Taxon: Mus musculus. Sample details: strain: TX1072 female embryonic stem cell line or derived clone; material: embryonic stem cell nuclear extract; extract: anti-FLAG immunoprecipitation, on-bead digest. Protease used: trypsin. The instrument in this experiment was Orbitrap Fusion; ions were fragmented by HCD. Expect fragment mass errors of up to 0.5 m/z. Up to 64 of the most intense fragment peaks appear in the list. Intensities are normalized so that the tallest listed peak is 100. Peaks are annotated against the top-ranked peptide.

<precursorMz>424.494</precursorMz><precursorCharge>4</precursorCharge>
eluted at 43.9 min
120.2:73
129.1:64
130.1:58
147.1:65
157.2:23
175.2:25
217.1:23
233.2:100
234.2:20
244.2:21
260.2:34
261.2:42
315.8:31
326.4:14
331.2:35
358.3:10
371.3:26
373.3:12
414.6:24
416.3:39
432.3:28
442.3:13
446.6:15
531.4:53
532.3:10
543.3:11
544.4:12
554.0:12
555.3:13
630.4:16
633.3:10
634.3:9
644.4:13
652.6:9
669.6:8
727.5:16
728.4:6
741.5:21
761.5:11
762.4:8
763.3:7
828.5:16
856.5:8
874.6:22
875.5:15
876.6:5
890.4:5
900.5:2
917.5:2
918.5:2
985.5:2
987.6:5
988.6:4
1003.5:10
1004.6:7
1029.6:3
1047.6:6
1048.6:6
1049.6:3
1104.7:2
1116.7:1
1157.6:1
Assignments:
ion	m/z
y1 +K	147.1
y2 +I	260.2
y3 +A	331.2
y4 +T	432.3
b2 +FI	261.2
b5 +IKK	630.4
b5++	315.8
b6 +P	727.5
b7 +E	856.5
b8 +M	987.6
y1-H2O	129.1
y5-H2O	543.3
y5-NH3	544.4
y9-H2O	1047.6
y9-NH3	1048.6
y11-H2O++	652.6
b9-H2O	1116.7
a2	233.2
imm. F	120.2
b6 iso1	728.4
b8 iso1	988.6
y9-NH3 iso1	1049.6
Interpretation: FIIKKPEMFETAIK
Est. probability: 0.99
Monoisotopic mass: 1693.9477 Da
Intensity explained: 49%
Bond coverage: 9 of 13
Protein: General transcription factor II-I (Gtf2i, Q9ESZ8)
Protein positions: 803-816
Organism: Mus musculus